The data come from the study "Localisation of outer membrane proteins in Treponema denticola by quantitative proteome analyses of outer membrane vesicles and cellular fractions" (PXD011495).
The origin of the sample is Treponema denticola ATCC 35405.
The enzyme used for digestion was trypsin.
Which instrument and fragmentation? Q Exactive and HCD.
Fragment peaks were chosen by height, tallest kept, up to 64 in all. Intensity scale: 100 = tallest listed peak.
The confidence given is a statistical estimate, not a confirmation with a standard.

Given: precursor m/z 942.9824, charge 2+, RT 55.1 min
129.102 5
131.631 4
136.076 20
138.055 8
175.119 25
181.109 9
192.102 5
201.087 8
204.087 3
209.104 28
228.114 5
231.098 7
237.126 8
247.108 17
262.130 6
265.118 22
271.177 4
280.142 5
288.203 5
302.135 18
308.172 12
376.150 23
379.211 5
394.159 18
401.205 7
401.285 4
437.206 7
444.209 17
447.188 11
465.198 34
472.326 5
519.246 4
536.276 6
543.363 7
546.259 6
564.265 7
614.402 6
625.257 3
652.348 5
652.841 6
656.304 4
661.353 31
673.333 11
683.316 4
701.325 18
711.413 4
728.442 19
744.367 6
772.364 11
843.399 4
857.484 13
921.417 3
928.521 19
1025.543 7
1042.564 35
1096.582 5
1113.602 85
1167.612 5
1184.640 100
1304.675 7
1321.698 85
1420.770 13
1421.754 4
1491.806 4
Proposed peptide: YTEAVHAANAENAAALLR
Est. probability: 0.99
Next best: none
Modified residues: none
Calculated mass: 1883.9490 Da
Precursor mass error: +0.7 ppm
Cleavages seen: 16 of 17
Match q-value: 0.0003
Protein match: Small ribosomal subunit protein bS20 (rpsT, Q73M02)
Position in protein: 34-51
Stretches of unproven order: Y1-T2
Labelled peaks: 175.119 = y1, 288.203 = y2, 401.285 = y3, 472.326 = y4, 543.363 = y5, 614.402 = y6, 728.442 = y7, 857.484 = y8, 928.521 = y9, 1042.564 = y10, 1113.602 = y11, 1184.640 = y12, 1321.698 = y13, 661.353 = y13 2+, 1420.770 = y14, 1491.806 = y15, 265.118 = b2, 394.159 = b3, 465.198 = b4, 564.265 = b5, 701.325 = b6, 772.364 = b7, 843.399 = b8, 271.177 = y2-NH3, 711.413 = y7-NH3, 1025.543 = y10-NH3, 1096.582 = y11-NH3, 1167.612 = y12-NH3, 1304.675 = y13-NH3, 652.348 = y13-H2O 2+, 652.841 = y13-NH3 2+, 247.108 = b2-H2O, 376.150 = b3-H2O, 447.188 = b4-H2O, 546.259 = b5-H2O, 683.316 = b6-H2O, 237.126 = a2, 437.206 = a4, 673.333 = a6, 744.367 = a7, 181.109 = int HA-CO, 201.087 = int EA, 209.104 = int HA, 231.098 = int TE, 280.142 = int HAA, 302.135 = int TEA, 308.172 = int AVH, 379.211 = int AVHA, 401.205 = int TEAV, 136.076 = imm. Y